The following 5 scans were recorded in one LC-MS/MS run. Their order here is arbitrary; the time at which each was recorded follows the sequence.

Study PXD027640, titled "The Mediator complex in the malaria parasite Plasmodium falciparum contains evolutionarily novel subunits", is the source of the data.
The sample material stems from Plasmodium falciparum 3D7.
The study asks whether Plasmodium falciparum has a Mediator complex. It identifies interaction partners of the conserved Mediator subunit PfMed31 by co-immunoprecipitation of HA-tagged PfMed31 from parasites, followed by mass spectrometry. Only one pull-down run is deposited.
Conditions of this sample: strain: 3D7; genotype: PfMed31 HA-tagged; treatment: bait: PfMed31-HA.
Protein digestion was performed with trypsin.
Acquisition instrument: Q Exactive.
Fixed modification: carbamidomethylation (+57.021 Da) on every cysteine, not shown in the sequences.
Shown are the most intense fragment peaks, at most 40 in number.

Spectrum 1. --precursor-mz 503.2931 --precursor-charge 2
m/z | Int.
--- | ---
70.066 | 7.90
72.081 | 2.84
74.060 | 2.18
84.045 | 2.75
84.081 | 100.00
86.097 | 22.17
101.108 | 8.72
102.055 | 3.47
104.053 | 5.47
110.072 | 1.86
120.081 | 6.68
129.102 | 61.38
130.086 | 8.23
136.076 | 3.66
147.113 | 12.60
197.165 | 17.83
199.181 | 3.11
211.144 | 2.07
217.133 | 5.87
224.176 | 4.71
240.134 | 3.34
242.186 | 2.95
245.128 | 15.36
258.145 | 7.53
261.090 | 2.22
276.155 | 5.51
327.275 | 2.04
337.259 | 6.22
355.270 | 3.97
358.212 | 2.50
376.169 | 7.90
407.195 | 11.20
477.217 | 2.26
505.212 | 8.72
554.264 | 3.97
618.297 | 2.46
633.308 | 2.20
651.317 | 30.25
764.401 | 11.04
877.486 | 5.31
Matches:
#1 KLLPFMEK: confident
Peak identities: 70.066: immonium P, 84.045: immonium E-H2O, 84.081: immonium K-NH3, 86.097: immonium L/I, 101.108: a1, 102.055: immonium E, 104.053: immonium M, 120.081: immonium F, 129.102: y1-H2O, 130.086: y1-NH3, 147.113: y1, 211.144: LP internal, 217.133: PF-CO internal, 224.176: b2-H2O, 242.186: b2, 245.128: PF internal, 258.145: y2-H2O, 261.090: ME internal, 276.155: y2, 327.275: a3, 337.259: b3-H2O, 355.270: b3, 358.212: LPF internal, 376.169: PFM internal, 407.195: y3, 505.212: PFME internal, 554.264: y4, 633.308: y5-H2O, 651.317: y5, 764.401: y6, 877.486: y7
RT (min): 21.9

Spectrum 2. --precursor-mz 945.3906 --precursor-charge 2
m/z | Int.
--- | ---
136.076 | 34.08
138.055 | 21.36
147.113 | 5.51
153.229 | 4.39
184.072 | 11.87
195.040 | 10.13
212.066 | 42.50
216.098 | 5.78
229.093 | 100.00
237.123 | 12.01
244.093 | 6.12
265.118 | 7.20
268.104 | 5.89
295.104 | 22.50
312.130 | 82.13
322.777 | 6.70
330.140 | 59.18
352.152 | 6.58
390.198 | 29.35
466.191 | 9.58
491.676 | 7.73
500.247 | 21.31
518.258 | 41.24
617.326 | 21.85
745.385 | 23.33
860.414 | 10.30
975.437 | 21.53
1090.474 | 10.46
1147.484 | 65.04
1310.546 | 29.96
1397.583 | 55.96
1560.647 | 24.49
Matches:
#1 NNTYSYGDDDQVQNEK: confident
Peak identities: 136.076: immonium Y, 147.113: y1, 212.066: b2-NH3, 216.098: NT internal, 229.093: b2, 237.123: TY-CO internal, 244.093: DQ internal, 265.118: TY internal, 312.130: b3-H2O, 330.140: b3, 352.152: TYS internal, 390.198: y3, 466.191: NTYS internal, 500.247: y4-H2O, 518.258: y4, 617.326: y5, 745.385: y6, 860.414: y7, 975.437: y8, 1090.474: y9, 1147.484: y10, 1310.546: y11, 1397.583: y12, 1560.647: y13
RT (min): 12.4

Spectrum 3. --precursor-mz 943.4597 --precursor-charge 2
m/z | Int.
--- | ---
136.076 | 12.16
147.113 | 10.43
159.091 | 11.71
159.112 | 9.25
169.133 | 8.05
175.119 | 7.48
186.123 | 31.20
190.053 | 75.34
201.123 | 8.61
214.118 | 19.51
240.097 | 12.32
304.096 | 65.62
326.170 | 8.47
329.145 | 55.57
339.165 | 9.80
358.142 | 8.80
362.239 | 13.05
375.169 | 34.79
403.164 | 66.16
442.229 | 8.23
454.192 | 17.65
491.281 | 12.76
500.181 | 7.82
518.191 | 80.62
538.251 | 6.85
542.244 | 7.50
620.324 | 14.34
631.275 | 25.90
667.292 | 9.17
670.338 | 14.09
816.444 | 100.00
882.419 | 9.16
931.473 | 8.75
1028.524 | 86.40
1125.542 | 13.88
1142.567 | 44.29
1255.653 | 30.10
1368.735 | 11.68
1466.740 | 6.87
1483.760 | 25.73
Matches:
#1 (ac)-M(ox)NVDLLNPDPVEESKK: confident
Peak identities: 147.113: y1, 186.123: NV-CO internal, 190.053: b1, 214.118: NV internal, 240.097: b2-CH4SO, 304.096: b2, 326.170: PVE internal, 329.145: NVD internal, 339.165: b3-CH4SO, 362.239: y3, 375.169: a3, 403.164: b3, 442.229: NVDL internal, 454.192: b4-CH4SO, 491.281: y4, 500.181: b4-H2O, 518.191: b4, 538.251: PDPVE internal, 542.244: PVEES internal, 620.324: y5, 631.275: b5, 667.292: PDPVEE internal, 670.338: PVEESK internal, 816.444: y7, 931.473: y8, 1028.524: y9, 1125.542: y10-NH3, 1142.567: y10, 1255.653: y11, 1368.735: y12, 1466.740: y13-NH3, 1483.760: y13
RT (min): 33.7

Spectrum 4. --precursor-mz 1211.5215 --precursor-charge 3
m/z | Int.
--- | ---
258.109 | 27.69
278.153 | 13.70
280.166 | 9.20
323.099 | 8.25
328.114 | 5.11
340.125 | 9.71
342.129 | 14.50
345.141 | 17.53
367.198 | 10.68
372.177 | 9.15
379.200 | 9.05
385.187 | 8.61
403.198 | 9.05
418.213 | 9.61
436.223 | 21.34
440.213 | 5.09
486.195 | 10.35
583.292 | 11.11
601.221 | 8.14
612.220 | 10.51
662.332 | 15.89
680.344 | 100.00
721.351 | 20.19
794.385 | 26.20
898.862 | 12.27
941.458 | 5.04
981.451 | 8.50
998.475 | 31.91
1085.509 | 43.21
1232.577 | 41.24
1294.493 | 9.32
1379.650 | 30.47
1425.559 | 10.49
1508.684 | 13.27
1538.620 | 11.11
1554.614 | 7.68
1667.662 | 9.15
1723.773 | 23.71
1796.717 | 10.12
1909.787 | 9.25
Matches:
#1 NQNEDNVDNHMNIEEISQEFFSGFNPFGTMK: confident
Peak identities: 258.109: QE internal, 278.153: y2, 340.125: b3-NH3, 345.141: SQE internal, 372.177: IEE internal, 379.200: y3, 403.198: PFGT internal, 418.213: y4-H2O, 436.223: y4, 486.195: b4, 583.292: y5, 601.221: b5, 662.332: y6-H2O, 680.344: y6, 794.385: y7, 898.862: b15++, 941.458: y8, 981.451: y9-NH3, 998.475: y9, 1085.509: y10, 1232.577: y11, 1379.650: y12, 1425.559: b12, 1508.684: y13, 1538.620: b13, 1667.662: b14, 1723.773: y15, 1796.717: b15, 1909.787: b16
RT (min): 51.1

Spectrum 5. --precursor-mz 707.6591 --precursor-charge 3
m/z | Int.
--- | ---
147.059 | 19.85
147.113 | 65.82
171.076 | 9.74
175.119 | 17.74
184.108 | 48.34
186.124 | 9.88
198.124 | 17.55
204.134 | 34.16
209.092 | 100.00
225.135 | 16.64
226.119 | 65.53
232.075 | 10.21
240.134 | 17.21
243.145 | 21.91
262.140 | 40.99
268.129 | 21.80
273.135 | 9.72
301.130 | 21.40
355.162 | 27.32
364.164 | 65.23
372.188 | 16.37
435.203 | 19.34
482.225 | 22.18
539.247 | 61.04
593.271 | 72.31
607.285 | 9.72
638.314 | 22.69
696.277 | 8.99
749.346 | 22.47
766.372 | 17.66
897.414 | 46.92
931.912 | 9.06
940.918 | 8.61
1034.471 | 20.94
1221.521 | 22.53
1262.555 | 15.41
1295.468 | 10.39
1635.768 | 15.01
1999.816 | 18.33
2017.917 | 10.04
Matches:
#1 NKEDSTALNNHMQVGGYDK: confident
Peak identities: 147.113: y1, 225.135: b2-H2O, 226.119: b2-NH3, 243.145: b2, 262.140: y2, 355.162: b3-NH3, 372.188: b3, 482.225: y4, 539.247: y5, 638.314: y6, 749.346: y7-NH3, 766.372: y7, 897.414: y8, 1034.471: y9, 1262.555: y11
RT (min): 12.3